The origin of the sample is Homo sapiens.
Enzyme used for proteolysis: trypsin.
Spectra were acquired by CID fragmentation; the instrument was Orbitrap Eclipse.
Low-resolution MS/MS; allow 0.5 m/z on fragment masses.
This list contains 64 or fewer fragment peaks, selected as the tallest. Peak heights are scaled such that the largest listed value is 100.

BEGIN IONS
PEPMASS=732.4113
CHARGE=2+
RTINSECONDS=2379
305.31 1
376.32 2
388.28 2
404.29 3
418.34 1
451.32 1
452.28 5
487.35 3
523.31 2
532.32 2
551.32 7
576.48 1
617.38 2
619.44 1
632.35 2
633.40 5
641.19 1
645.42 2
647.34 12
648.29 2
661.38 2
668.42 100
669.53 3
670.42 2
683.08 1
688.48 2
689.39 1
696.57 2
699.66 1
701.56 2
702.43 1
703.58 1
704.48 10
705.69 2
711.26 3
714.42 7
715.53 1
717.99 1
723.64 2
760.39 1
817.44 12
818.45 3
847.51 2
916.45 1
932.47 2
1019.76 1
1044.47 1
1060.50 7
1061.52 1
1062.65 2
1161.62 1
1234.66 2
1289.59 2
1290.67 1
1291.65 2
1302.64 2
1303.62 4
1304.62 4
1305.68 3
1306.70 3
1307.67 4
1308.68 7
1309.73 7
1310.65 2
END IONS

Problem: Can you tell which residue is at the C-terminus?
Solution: Arginine, i.e. R.

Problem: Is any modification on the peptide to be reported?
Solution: Yes. What should be reported: a TMTpro tag on the N-terminus.

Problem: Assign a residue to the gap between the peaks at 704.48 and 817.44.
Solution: A gap of 112.96 fits leucine or isoleucine (L/I), residue mass 113.08.

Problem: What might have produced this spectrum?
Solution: [+304.2071]-VQDLSSQVQR
Certainty: 0.99

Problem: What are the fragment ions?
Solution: 404.29 (b1) | 647.34 (b3) | 648.29 (b3 M+1) | 704.48 (y6) | 723.64 (precursor-H2O²⁺) | 817.44 (y7) | 818.45 (y7 M+1) | 1060.50 (y9) | 1061.52 (y9 M+1)

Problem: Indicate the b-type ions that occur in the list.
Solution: b1 and b3.